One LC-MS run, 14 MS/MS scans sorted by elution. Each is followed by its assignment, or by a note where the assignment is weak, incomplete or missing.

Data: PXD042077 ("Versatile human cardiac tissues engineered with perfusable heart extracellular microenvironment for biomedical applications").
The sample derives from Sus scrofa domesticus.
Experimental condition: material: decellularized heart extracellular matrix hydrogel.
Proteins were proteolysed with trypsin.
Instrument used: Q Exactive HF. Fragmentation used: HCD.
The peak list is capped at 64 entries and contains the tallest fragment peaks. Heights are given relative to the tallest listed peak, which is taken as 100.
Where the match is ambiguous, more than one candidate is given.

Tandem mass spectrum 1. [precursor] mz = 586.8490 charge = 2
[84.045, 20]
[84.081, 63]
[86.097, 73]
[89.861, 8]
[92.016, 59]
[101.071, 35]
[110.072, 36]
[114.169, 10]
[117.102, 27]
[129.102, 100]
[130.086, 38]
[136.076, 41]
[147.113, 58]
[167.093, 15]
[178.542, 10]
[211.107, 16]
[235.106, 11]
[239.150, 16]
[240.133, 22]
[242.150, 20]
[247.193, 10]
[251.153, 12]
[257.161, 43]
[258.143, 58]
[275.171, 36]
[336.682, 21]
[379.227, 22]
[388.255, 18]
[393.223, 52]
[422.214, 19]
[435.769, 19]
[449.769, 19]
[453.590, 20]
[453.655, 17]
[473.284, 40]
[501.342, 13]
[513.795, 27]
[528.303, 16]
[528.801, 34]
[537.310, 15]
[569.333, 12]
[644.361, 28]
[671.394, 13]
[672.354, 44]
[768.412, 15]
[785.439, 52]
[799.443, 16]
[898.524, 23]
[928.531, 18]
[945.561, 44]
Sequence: VQH[Carbamidomethyl]IHLLQK, probability 70%
Explained peaks: 84.045: Imm-Q-NH3, 84.081: Imm-K-NH3, 86.097: Imm-L/I, 101.071: Imm-Q, 110.072: Imm-H, 129.102: y1-H2O, 130.086: y1-NH3, 147.113: y1, 211.107: b2-NH3, 242.150: LQ internal, 257.161: y2-H2O, 258.143: y2-NH3, 275.171: y2, 336.682: b5++, 388.255: y3, 393.223: b6++, 422.214: b3, 449.769: b7++, 473.284: y7++, 501.342: y4, 513.795: b8++, 528.801: y8-NH3++, 537.310: y8++, 644.361: a5, 672.354: b5, 768.412: b6-NH3, 785.439: b6, 898.524: b7, 928.531: y7-NH3, 945.561: y7

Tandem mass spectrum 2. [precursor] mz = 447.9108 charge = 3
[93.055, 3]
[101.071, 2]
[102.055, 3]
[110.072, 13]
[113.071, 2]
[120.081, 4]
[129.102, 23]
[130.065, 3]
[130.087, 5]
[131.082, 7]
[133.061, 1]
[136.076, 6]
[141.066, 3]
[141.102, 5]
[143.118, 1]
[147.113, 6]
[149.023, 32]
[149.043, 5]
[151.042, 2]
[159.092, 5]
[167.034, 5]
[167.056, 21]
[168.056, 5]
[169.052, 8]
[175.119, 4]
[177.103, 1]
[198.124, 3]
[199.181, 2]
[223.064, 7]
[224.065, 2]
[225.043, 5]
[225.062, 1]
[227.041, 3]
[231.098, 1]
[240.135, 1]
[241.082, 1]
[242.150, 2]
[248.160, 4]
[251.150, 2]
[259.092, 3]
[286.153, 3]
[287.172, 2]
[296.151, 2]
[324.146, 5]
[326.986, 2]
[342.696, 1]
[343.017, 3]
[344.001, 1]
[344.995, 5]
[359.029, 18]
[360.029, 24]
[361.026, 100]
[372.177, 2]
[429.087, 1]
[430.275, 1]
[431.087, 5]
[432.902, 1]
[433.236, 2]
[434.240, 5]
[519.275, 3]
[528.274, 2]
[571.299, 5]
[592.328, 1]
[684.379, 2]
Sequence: [Carbamidomethyl]-TKEELLHWTK, probability 70%
Explained peaks: 102.055: Imm-E, 110.072: Imm-H, 129.102: y1-H2O, 130.087: y1-NH3, 131.082: a1, 147.113: y1, 159.092: Imm-W, 248.160: y2, 286.153: y4++, 287.172: b2, 342.696: y5++, 434.240: y3, 519.275: y8-H2O++, 571.299: y4, 592.328: y9++, 684.379: y5

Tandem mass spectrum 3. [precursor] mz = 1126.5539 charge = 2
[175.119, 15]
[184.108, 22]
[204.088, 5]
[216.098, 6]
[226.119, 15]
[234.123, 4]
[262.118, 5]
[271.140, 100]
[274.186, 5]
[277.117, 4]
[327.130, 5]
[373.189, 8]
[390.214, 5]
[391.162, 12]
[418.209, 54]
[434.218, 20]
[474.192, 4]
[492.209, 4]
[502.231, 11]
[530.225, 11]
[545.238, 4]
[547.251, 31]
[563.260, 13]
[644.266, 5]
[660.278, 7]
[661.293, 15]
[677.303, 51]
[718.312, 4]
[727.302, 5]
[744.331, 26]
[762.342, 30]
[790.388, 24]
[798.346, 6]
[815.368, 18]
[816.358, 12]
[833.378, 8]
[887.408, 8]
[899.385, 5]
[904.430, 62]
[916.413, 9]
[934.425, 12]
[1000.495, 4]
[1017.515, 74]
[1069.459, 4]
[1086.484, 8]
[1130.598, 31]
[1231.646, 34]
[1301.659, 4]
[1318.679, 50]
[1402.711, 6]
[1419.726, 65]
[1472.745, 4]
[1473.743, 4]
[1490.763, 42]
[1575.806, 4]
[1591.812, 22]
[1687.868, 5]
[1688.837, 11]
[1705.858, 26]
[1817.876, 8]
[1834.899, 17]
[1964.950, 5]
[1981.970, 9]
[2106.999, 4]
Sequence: [Carbamidomethyl]-VNFENTATSTILNINEC[Carbamidomethyl]VR, probability 65%
Explained peaks: 175.119: y1, 216.098: NT internal, 234.123: NF-CO internal, 262.118: NF internal, 271.140: b2, 274.186: y2, 277.117: FE internal, 390.214: a3, 391.162: NFE internal, 418.209: b3, 434.218: y3, 492.209: FENT internal, 530.225: b4-NH3, 547.251: b4, 563.260: y4, 644.266: b5-NH3, 660.278: y5-NH3, 661.293: b5, 677.303: y5, 744.331: b6-H2O, 762.342: b6, 790.388: y6, 815.368: b7-H2O, 816.358: b7-NH3, 833.378: b7, 887.408: y7-NH3, 904.430: y7, 916.413: b8-H2O, 934.425: b8, 1000.495: y8-NH3, 1017.515: y8, 1130.598: y9, 1231.646: y10, 1301.659: y11-NH3, 1318.679: y11, 1402.711: y12-NH3, 1419.726: y12, 1472.745: y13-H2O, 1473.743: y13-NH3, 1490.763: y13, 1575.806: b14, 1591.812: y14, 1688.837: y15-NH3, 1705.858: y15, 1817.876: y16-NH3, 1834.899: y16, 1964.950: y17-NH3, 1981.970: y17

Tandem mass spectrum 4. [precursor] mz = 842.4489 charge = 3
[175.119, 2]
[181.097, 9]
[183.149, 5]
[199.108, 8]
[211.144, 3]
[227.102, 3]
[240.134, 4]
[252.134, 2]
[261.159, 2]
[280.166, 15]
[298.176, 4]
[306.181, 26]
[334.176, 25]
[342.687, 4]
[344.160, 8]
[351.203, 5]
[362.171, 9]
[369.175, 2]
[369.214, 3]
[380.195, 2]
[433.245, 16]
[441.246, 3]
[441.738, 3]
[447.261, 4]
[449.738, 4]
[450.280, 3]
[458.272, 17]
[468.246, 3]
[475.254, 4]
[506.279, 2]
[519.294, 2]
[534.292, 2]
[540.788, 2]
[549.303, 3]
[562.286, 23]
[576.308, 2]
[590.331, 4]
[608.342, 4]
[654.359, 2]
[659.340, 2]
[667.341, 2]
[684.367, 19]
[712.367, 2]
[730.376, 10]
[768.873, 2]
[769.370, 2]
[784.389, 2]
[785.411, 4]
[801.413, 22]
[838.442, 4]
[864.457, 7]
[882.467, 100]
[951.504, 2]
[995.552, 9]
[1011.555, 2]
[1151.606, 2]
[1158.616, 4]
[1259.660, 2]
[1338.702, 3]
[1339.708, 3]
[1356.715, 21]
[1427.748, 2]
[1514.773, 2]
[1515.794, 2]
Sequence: [Carbamidomethyl]-LYVEPAAPLSAPTYIPTPEPVSR, probability 75%
Explained peaks: 175.119: y1, 181.097: PT-H2O internal, 183.149: PL-CO internal, 199.108: PT internal, 211.144: PL internal, 227.102: EP internal, 240.134: PAA internal, 280.166: PLS-H2O internal, 298.176: PLS internal, 306.181: a2, 334.176: b2, 342.687: y6++, 344.160: PTY-H2O internal, 362.171: PTY internal, 369.175: EPAA internal, 369.214: APLS internal, 433.245: b3, 441.246: y4-NH3, 441.738: y8++, 458.272: y4, 475.254: PTYI internal, 534.292: a4, 562.286: b4, 659.340: b5, 667.341: y6-NH3, 684.367: y6, 712.367: b6-H2O, 730.376: b6, 785.411: y7, 801.413: b7, 864.457: y8-H2O, 882.467: y8, 995.552: y9, 1011.555: b9, 1151.606: b11-H2O, 1158.616: y10, 1259.660: y11, 1338.702: y12-H2O, 1339.708: y12-H2O iso1, 1356.715: y12, 1427.748: y13, 1514.773: y14

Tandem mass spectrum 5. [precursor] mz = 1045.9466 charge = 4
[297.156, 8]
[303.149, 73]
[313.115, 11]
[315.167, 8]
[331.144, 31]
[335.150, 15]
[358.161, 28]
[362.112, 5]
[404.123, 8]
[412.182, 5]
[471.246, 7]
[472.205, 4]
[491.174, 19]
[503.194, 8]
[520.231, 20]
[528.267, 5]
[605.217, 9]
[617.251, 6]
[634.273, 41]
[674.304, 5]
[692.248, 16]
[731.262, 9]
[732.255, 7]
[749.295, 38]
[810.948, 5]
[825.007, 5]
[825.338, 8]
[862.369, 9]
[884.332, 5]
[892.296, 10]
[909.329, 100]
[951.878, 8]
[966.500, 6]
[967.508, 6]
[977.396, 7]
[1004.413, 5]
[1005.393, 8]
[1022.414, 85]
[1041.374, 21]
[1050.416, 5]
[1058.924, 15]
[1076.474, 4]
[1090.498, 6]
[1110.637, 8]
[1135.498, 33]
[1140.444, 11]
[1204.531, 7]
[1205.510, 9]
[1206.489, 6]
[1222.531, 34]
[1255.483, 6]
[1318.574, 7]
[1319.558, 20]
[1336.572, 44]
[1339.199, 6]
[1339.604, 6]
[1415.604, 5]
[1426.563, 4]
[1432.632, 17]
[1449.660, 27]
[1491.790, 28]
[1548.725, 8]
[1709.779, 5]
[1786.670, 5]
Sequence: [Carbamidomethyl]-C[Carbamidomethyl]IC[Carbamidomethyl]NSGYEVDSTGKNC[Carbamidomethyl]VDINEC[Carbamidomethyl]VLNSLLC[Carbamidomethyl]DNGQC[Carbamidomethyl]R, probability 70%
Explained peaks: 297.156: LNS-H2O internal, 303.149: a2, 315.167: LNS internal, 331.144: b2, 335.150: y2, 362.112: C[Carbamidomethyl]NS internal, 404.123: NEC[Carbamidomethyl] internal, 472.205: DINE internal, 491.174: b3, 503.194: NEC[Carbamidomethyl]V internal, 520.231: y4, 605.217: b4, 617.251: y5-NH3, 634.273: y5, 692.248: b5, 731.262: b6-H2O, 749.295: y6, 892.296: y7-NH3, 909.329: y7, 951.878: b16++, 1005.393: y8-NH3, 1022.414: y8, 1041.374: b8, 1050.416: b18-NH3++, 1058.924: b18++, 1135.498: y9, 1140.444: b9, 1205.510: y10-NH3, 1222.531: y10, 1255.483: b10, 1318.574: y11-H2O, 1319.558: y11-NH3, 1336.572: y11, 1432.632: y12-NH3, 1449.660: y12, 1548.725: y13

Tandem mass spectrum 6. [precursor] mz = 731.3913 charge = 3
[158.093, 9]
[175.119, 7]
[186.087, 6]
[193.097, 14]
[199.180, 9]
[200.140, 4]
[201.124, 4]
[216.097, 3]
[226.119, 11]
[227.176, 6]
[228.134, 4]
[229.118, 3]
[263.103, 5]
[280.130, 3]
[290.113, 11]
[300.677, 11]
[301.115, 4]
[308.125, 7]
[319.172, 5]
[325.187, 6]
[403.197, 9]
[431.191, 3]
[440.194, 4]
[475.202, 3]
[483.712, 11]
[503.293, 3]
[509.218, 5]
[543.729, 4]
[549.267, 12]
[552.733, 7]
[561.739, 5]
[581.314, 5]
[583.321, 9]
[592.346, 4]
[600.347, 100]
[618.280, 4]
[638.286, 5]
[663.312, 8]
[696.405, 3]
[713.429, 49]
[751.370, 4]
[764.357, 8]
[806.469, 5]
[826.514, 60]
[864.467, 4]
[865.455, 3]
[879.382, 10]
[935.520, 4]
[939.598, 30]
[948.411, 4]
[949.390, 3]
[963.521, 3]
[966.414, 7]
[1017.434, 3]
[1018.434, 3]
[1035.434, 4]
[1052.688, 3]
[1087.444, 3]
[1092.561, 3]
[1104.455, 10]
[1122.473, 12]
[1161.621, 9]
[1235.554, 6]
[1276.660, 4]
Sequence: [Carbamidomethyl]-YSIQNTDSSSLLIIPQVTR, probability 70%
Explained peaks: 158.093: y1-NH3, 175.119: y1, 193.097: a1, 199.180: LL-CO internal, 200.140: QV-CO internal, 201.124: SI internal, 216.097: NT internal, 226.119: PQ internal, 227.176: LL internal, 228.134: QV internal, 280.130: a2, 290.113: b2-H2O, 300.677: y5++, 308.125: b2, 325.187: PQV internal, 403.197: b3-H2O, 503.293: y4, 549.267: b4, 583.321: y5-NH3, 600.347: y5, 663.312: b5, 696.405: y6-NH3, 713.429: y6, 764.357: b6, 826.514: y7, 879.382: b7, 939.598: y8, 948.411: b8-H2O, 949.390: b8-NH3, 966.414: b8, 1035.434: b9-H2O, 1052.688: y9, 1122.473: b10-H2O, 1235.554: b11-H2O

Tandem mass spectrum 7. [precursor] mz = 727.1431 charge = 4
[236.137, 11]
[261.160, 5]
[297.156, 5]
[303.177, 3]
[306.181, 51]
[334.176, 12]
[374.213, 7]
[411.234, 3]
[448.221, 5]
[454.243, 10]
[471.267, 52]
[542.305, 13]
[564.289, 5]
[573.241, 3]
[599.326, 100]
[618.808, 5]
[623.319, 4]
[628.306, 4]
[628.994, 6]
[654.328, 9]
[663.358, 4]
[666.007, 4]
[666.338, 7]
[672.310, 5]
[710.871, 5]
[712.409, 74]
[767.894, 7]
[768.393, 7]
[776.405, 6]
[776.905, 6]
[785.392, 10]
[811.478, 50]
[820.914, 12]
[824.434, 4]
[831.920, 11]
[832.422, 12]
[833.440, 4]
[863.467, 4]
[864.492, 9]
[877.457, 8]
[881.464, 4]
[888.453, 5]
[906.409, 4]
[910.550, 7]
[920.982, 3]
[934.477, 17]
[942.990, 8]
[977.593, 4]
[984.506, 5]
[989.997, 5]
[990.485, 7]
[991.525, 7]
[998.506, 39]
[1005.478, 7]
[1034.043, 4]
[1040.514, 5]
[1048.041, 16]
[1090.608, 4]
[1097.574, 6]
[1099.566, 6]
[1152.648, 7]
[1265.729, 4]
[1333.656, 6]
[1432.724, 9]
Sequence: [Carbamidomethyl]-YLNSFSHVGTGIVHAINQVVLGAPAGAR, probability 55%
Explained peaks: 236.137: y5++, 297.156: GAPA internal, 303.177: y3, 306.181: a2, 334.176: b2, 374.213: y4, 448.221: b3, 454.243: y5-NH3, 471.267: y5, 542.305: y6, 599.326: y7, 623.319: b17+++, 666.007: b18+++, 666.338: b18+++ iso1, 712.409: y8, 785.392: b14++, 811.478: y9, 820.914: b15++, 877.457: b16++, 906.409: b7, 910.550: y10, 934.477: b17++, 989.997: b18-NH3++, 998.506: b18++, 1005.478: b8, 1048.041: b19++, 1097.574: b20++, 1152.648: y12, 1265.729: y13, 1333.656: b12, 1432.724: b13

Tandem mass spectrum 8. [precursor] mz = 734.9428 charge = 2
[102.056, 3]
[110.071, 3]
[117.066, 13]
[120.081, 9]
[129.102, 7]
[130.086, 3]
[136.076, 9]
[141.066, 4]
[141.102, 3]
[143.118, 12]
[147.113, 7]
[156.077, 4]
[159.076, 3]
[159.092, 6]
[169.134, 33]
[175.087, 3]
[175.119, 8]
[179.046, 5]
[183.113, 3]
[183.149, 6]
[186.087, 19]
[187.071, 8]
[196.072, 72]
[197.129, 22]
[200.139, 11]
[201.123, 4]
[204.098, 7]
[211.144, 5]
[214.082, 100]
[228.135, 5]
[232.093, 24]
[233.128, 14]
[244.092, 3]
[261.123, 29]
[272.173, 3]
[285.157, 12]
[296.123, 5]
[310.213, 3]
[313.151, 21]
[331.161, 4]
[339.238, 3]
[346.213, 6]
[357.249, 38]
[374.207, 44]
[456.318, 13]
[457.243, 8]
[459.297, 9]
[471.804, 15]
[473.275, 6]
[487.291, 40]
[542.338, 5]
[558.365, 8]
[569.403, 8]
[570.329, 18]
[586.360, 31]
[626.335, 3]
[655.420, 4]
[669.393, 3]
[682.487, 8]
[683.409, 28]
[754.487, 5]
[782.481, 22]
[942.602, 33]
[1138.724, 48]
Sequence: [Carbamidomethyl]-SSVPVPYIIVPLK, probability 70%
Explained peaks: 117.066: a1, 129.102: y1-H2O, 130.086: y1-NH3, 136.076: Imm-Y, 147.113: y1, 204.098: a2, 214.082: b2-H2O, 232.093: b2, 310.213: IVP internal, 313.151: b3-H2O, 331.161: b3, 339.238: y3-H2O, 357.249: y3, 374.207: PYI internal, 456.318: y4, 457.243: PVPY internal, 471.804: y8++, 473.275: VPYI internal, 487.291: PYII internal, 569.403: y5, 570.329: PVPYI internal, 586.360: PYIIV internal, 682.487: y6, 683.409: PVPYII internal, 942.602: y8, 1138.724: y10

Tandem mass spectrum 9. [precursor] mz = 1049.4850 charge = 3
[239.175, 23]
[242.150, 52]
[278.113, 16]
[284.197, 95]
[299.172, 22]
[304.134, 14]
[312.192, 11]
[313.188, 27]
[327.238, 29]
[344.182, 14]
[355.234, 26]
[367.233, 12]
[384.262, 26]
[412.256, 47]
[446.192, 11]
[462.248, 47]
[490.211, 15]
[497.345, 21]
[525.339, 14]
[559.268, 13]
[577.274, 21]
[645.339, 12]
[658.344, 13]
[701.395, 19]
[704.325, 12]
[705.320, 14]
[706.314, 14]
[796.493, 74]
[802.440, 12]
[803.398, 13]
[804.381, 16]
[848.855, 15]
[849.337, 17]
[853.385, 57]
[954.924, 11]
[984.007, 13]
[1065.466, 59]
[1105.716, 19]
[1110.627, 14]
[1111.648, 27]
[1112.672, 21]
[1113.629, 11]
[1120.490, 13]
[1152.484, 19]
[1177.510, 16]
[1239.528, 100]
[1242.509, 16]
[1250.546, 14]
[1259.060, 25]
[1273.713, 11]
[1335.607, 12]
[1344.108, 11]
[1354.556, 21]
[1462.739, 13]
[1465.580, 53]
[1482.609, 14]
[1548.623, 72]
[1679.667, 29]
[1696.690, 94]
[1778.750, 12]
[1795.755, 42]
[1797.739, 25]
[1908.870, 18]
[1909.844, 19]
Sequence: no reliable match

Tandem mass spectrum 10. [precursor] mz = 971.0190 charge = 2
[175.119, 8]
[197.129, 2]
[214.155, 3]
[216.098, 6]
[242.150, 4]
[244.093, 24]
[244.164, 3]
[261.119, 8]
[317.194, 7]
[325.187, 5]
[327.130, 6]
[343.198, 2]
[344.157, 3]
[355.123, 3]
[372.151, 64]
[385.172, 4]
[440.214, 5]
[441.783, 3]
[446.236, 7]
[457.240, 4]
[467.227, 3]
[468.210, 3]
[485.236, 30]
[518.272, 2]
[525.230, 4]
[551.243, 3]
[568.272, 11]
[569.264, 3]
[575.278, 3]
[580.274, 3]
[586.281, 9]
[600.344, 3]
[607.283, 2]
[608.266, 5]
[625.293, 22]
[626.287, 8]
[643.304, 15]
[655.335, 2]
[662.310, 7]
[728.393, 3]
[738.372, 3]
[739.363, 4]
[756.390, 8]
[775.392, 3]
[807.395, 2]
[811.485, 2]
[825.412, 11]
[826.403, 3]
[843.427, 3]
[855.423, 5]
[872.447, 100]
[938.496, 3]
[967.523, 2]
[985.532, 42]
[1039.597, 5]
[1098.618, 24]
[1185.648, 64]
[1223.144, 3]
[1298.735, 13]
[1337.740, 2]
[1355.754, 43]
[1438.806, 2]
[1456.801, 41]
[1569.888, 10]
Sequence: [Carbamidomethyl]-ADQLTGLSLLPLSEEAAR, probability 55%; or AD[Carbamidomethyl]QLTGLSLLPLSEEAAR, probability 10%
Localization is not certain.
Explained peaks (top candidate): 175.119: y1, 214.155: QL-CO internal, 216.098: a2, 242.150: QL internal, 244.093: b2, 317.194: y3, 325.187: QLT-H2O internal, 343.198: QLT internal, 344.157: a3, 355.123: b3-NH3, 372.151: b3, 446.236: y4, 457.240: a4, 467.227: b4-H2O, 468.210: b4-NH3, 485.236: b4, 568.272: b5-H2O, 575.278: y5, 586.281: b5, 625.293: b6-H2O, 643.304: b6, 662.310: y6, 728.393: a7, 738.372: b7-H2O, 739.363: b7-NH3, 756.390: b7, 775.392: y7, 825.412: b8-H2O, 843.427: b8, 855.423: y8-NH3, 872.447: y8, 938.496: b9-H2O, 967.523: y9-H2O, 985.532: y9, 1098.618: y10, 1185.648: y11, 1298.735: y12, 1337.740: y13-H2O, 1355.754: y13, 1456.801: y14, 1569.888: y15

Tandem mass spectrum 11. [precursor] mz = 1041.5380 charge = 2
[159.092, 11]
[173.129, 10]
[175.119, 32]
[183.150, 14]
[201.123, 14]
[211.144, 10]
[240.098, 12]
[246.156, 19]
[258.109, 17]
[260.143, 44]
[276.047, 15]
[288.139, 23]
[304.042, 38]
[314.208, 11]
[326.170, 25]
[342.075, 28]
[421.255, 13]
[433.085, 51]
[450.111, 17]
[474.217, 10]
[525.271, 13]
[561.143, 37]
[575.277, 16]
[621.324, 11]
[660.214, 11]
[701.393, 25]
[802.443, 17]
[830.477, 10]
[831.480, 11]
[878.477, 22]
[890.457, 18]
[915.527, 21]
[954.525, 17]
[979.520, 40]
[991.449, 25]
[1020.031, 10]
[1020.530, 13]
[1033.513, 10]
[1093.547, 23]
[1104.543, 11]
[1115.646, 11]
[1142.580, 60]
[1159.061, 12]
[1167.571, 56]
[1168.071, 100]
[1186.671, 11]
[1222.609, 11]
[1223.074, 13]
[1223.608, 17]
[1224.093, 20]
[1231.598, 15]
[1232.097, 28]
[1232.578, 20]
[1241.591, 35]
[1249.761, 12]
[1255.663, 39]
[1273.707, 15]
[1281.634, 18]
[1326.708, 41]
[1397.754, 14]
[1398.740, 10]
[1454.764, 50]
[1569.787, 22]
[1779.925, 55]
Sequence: [Carbamidomethyl]-MVWSTFSATVLTPGATVTR, probability 70%
Explained peaks: 159.092: Imm-W, 175.119: y1, 260.143: a2, 288.139: b2, 474.217: b3, 701.393: y7, 802.443: y8, 915.527: y9, 1115.646: y11, 1186.671: y12, 1273.707: y13

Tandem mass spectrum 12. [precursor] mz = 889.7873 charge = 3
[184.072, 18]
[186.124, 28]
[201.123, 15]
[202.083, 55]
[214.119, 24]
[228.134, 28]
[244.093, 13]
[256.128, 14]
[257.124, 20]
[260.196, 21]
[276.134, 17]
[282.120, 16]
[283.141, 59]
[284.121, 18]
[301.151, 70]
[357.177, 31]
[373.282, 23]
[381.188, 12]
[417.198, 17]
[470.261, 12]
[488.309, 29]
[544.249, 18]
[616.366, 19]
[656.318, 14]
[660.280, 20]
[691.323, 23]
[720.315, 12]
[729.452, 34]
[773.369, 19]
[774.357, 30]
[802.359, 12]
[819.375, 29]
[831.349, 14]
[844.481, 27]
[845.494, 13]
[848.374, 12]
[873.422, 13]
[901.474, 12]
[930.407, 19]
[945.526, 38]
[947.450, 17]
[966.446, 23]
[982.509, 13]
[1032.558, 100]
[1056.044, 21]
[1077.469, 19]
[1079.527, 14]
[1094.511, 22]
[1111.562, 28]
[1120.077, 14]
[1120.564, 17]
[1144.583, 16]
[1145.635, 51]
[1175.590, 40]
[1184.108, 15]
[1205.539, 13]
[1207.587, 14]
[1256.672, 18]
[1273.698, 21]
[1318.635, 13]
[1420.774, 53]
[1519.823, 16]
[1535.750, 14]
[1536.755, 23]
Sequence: NSVQQFYSH[Carbamidomethyl]VFQISTDLQDLIK, probability 70%
Explained peaks: 184.072: b2-H2O, 201.123: IS internal, 202.083: b2, 228.134: VQ internal, 244.093: QD internal, 257.124: QQ internal, 260.196: y2, 276.134: QF internal, 282.120: SH[Carbamidomethyl] internal, 283.141: b3-H2O, 284.121: b3-NH3, 301.151: b3, 357.177: DLQ internal, 373.282: y3, 381.188: SH[Carbamidomethyl]V internal, 417.198: ISTD internal, 470.261: LQDL internal, 488.309: y4, 544.249: YSH[Carbamidomethyl]V internal, 616.366: y5, 729.452: y6, 844.481: y7, 945.526: y8, 982.509: y16++, 1032.558: y9, 1056.044: y17++, 1111.562: y18-NH3++, 1120.077: y18++, 1145.635: y10, 1175.590: y19-NH3++, 1184.108: y19++, 1256.672: y11-NH3, 1273.698: y11, 1420.774: y12, 1519.823: y13

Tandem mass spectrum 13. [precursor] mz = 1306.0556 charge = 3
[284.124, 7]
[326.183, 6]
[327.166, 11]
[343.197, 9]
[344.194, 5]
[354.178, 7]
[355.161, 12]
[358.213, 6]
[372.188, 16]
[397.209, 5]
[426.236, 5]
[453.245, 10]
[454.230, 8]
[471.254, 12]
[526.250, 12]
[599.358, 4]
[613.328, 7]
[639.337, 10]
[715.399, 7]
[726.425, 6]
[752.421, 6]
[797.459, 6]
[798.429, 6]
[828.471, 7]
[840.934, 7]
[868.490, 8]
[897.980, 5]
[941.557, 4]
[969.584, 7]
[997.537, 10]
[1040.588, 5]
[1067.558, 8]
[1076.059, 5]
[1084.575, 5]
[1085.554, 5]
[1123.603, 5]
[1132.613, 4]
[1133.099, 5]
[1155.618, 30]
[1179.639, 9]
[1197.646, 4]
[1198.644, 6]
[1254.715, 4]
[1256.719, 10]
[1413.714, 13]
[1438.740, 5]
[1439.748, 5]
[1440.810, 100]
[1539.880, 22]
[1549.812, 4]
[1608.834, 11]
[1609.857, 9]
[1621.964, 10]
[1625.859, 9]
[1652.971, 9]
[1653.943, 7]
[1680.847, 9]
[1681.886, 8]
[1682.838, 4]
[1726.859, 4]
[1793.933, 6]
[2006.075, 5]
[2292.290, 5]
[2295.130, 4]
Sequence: QSGVVPFILQAK[Carbamidomethyl]NADPGELELIVPSPAFILAAESLPK, probability 25%; or QSGVVPFILQAKNAD[Carbamidomethyl]PGELELIVPSPAFILAAESLPK, probability 10%
Localization is not certain.
Explained peaks (top candidate): 284.124: ADP internal, 343.197: SGVV internal, 344.194: a4, 354.178: b4-H2O, 355.161: b4-NH3, 358.213: PFI internal, 372.188: b4, 397.209: PGEL internal, 453.245: b5-H2O, 454.230: b5-NH3, 471.254: b5, 526.250: PGELE internal, 599.358: PFILQ internal, 639.337: PGELEL internal, 715.399: y7, 828.471: b8, 941.557: b9, 1067.558: b20-NH3++, 1076.059: b20++, 1123.603: b11-NH3, 1132.613: b21++, 1256.719: y12, 1440.810: y14, 1539.880: y15, 1608.834: b15-NH3, 1625.859: b15, 1652.971: y16

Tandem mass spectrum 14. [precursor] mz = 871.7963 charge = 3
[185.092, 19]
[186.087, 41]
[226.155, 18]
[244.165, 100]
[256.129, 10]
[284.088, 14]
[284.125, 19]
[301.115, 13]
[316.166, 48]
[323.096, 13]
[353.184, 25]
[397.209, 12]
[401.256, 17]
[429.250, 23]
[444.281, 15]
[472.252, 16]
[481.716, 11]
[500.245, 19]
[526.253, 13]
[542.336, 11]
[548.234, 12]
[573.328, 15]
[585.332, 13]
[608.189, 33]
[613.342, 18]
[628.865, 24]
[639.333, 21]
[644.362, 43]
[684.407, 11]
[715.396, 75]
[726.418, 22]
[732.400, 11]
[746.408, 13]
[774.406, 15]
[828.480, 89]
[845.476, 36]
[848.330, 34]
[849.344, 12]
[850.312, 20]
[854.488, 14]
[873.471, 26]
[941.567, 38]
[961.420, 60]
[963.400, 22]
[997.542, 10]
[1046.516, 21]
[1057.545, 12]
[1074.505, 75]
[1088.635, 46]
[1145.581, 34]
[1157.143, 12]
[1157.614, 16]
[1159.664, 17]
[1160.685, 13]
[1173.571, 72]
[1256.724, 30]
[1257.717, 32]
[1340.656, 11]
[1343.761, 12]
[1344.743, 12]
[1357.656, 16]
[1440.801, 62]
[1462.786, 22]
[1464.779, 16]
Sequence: NADPGELELIVPSPAFILAAESLPK with a sodium ion in place of a proton (+21.982 Da) (unlocalised), probability 90%
Explained peaks: 185.092: PS internal, 186.087: b2, 226.155: y2-H2O, 244.165: y2, 256.129: SPA internal, 284.088: b3-NH3, 284.125: ADP internal, 301.115: b3, 316.166: PAF internal, 353.184: PSPA internal, 429.250: PAFI internal, 444.281: y4, 542.336: PAFIL internal, 548.234: PGE[Cation:Na]LE internal, 573.328: y5, 628.865: y12++, 644.362: y6, 715.396: y7, 828.480: y8, 848.330: b8, 941.567: y9, 961.420: b9, 1046.516: a10, 1074.505: b10, 1088.635: y10, 1145.581: a11, 1157.143: y22++, 1159.664: y11, 1173.571: b11, 1256.724: y12, 1257.717: y12 iso1, 1343.761: y13, 1357.656: b13, 1440.801: y14